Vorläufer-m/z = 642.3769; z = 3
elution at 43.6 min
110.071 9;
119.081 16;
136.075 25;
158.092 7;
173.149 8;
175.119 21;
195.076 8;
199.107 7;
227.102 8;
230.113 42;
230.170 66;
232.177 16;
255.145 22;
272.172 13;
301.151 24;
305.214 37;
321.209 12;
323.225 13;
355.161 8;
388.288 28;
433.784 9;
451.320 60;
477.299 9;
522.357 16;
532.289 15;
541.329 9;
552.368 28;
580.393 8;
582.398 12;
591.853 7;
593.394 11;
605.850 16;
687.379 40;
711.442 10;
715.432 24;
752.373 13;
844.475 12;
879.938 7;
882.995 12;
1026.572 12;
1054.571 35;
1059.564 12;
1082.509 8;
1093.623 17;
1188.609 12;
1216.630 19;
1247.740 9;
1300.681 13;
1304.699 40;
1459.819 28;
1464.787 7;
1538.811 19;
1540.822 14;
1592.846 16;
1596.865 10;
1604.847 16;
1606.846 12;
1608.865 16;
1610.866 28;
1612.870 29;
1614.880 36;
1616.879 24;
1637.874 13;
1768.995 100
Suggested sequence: [TMTpro]-K[TMTpro]ESQEYTK[TMTpro] (confidence 99%)
Modifications: a TMTpro tag on the N-terminus, a TMTpro tag on K1 and a TMTpro tag on K8
Elemental formula: C67[13C]21H144N14[15N]6O26
Calculated mass: 1924.1087 Da
Precursor error: +0.1 ppm
Intensity explained: 23%
Bonds covered: 7 of 7
Organism: Mus musculus
Precursor neutral mass: 1924.109 Da
Order not shown by the fragments: none
Explained peaks: 136.075: Imm-Y, 305.214: intact tag, 433.784: b2²⁺, 451.320: y1, 477.299: b3²⁺, 541.329: b4²⁺, 552.368: y2, 605.850: b5²⁺, 687.379: b6²⁺, 715.432: y3, 844.475: y4, 1059.564: y6, 1188.609: y7

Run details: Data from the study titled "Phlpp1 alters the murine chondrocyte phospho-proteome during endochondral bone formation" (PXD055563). The biological source of the sample is Mus musculus. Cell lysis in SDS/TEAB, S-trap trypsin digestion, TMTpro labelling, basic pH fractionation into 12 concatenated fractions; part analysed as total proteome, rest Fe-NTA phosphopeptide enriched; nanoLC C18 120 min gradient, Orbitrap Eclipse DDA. Sample conditions: material: chondrocytes; extract: total protein (unenriched); fraction: 07. Protease used: trypsin.